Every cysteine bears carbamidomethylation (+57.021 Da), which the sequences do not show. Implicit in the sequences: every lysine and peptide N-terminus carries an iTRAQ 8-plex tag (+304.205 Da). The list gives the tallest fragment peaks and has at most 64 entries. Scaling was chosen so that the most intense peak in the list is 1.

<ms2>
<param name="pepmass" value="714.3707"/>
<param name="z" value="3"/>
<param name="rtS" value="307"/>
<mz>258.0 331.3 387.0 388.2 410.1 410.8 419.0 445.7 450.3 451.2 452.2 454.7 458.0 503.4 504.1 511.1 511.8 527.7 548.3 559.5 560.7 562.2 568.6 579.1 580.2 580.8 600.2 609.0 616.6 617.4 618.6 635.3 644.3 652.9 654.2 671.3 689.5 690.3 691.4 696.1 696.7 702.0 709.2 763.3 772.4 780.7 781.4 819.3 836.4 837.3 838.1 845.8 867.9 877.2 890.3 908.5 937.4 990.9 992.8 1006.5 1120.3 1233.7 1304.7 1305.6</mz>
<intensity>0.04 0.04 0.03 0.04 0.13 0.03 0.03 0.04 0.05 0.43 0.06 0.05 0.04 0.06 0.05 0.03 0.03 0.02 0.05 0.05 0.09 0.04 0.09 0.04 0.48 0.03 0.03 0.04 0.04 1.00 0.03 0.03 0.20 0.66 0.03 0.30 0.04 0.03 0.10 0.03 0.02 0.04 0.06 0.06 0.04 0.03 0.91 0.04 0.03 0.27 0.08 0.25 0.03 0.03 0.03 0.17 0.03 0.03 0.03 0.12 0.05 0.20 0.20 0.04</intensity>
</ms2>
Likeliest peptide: DQSQNENLAQEEK
Probability correct: 99%
Other contenders: none
Theoretical neutral mass: 2140.0858 Da
Cleavages seen: 10 of 12
Protein match: ER-derived vesicles protein ERV46 (ERV46, P39727)
Organism: Saccharomyces cerevisiae
Order taken from the database: D1-Q2, N5-E6
Fragment annotation: 451.2 is y1, 580.2 is y2, 709.2 is y3, 837.3 is y4, 908.5 is y5, 568.6 is y7(2+), 548.3 is b2, 635.3 is b3, 763.3 is b4, 1006.5 is b6, 1120.3 is b7, 560.7 is b7(2+), 1233.7 is b8, 617.4 is b8(2+), 1304.7 is b9, 652.9 is b9(2+), 781.4 is b11(2+), 845.8 is b12(2+), 691.4 is y3-18, 819.3 is y4-18, 644.3 is b9-18(2+) or b9-17(2+), 452.2 is y1 isotope, 1305.6 is b9 isotope

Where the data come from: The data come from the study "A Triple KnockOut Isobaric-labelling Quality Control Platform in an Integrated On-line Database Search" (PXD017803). Species: Saccharomyces cerevisiae. Yeast digests labelled with TMTpro following the SL-TMT protocol; analysed on Orbitrap Fusion/Fusion Lumos by real-time search SPS-MS3 or high-resolution MS2. The enzyme used for digestion was trypsin. Fragment ions were generated by CID. Fragments were measured at unit resolution, so match them within 0.5 m/z.